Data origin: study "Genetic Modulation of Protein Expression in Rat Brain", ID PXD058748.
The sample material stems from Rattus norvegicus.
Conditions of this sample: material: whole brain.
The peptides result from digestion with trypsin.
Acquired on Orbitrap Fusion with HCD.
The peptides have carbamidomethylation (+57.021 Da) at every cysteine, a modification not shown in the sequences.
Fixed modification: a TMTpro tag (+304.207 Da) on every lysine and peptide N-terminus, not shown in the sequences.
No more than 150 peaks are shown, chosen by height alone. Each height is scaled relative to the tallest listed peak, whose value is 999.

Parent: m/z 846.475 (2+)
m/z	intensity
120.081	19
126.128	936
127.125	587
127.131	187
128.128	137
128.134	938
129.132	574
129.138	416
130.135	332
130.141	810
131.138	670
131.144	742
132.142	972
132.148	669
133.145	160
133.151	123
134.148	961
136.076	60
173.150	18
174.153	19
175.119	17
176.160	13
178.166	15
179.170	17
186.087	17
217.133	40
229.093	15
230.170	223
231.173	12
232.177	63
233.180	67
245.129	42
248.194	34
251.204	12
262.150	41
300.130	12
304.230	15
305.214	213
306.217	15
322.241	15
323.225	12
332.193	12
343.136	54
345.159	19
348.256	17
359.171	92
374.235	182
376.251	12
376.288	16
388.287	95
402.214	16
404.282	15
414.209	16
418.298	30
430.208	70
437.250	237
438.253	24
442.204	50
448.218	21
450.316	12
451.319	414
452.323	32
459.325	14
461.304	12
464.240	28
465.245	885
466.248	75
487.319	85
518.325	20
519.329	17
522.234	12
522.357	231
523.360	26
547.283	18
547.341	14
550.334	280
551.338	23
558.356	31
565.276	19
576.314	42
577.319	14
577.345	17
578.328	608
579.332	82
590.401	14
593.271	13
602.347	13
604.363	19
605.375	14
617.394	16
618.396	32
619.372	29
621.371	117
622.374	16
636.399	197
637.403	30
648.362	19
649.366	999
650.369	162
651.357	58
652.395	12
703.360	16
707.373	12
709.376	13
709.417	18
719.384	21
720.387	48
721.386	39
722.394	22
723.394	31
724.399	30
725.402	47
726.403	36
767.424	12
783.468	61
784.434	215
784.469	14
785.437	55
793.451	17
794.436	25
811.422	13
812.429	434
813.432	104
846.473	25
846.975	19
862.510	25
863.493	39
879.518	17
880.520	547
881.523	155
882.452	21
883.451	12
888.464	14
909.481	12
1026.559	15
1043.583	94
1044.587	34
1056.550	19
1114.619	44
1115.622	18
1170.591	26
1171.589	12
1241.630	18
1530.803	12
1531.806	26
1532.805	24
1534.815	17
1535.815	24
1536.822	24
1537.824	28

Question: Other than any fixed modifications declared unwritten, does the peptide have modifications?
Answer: No modification to report.

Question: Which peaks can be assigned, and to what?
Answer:
* 451.32 = y_1+
* 522.36 = y_2+
* 636.40 = y_3+
* 783.47 = y_4+
* 880.52 = y_5+
* 1043.58 = y_6+
* 1114.62 = y_7+
* 465.25 = b_1+
* 578.33 = b_2+
* 649.37 = b_3+
* 812.43 = b_4+
* 909.48 = b_5+
* 1056.55 = b_6+
* 1170.59 = b_7+
* 1241.63 = b_8+
* 619.37 = y_3-NH3+
* 863.49 = y_5-NH3+
* 1026.56 = y_6-NH3+
* 437.25 = a_1+
* 550.33 = a_2+
* 621.37 = a_3+
* 784.43 = a_4+
* 846.47 = p++
* 186.09 = internal NA
* 217.13 = internal PF-CO
* 245.13 = internal PF
* 359.17 = internal PFN
* 430.21 = internal PFNA
* 522.23 = internal YPFN
* 120.08 = imm F
* 136.08 = imm Y
* 305.21 = tag ion
* 126.13 = reporter
* 127.13 = reporter
* 127.13 = reporter
* 128.13 = reporter
* 128.13 = reporter
* 129.13 = reporter
* 129.14 = reporter
* 130.14 = reporter
* 130.14 = reporter
* 131.14 = reporter
* 131.14 = reporter
* 132.14 = reporter
* 132.15 = reporter
* 133.15 = reporter
* 133.15 = reporter
* 134.15 = reporter
* 306.22 = tag ion isotope
* 438.25 = a_1+ isotope
* 452.32 = y_1+ isotope
* 466.25 = b_1+ isotope
* 523.36 = y_2+ isotope
* 551.34 = a_2+ isotope
* 579.33 = b_2+ isotope
* 622.37 = a_3+ isotope
* 637.40 = y_3+ isotope
* 650.37 = b_3+ isotope
* 784.47 = y_4+ isotope
* 785.44 = a_4+ isotope
* 813.43 = b_4+ isotope
* 846.98 = p++ isotope
* 881.52 = y_5+ isotope
* 1044.59 = y_6+ isotope
* 1115.62 = y_7+ isotope
* 1171.59 = b_7+ isotope

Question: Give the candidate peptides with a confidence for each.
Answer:
- CIAYPFNAK - confident, 99%

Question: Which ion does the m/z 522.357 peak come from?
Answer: Assignment for m/z 522.357: y_2+, i.e. the last 2 residues (AK), charge 1+.

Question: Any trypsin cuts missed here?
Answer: None present.

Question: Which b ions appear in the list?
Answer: b1, b2, b3, b4, b5, b6, b7 and b8.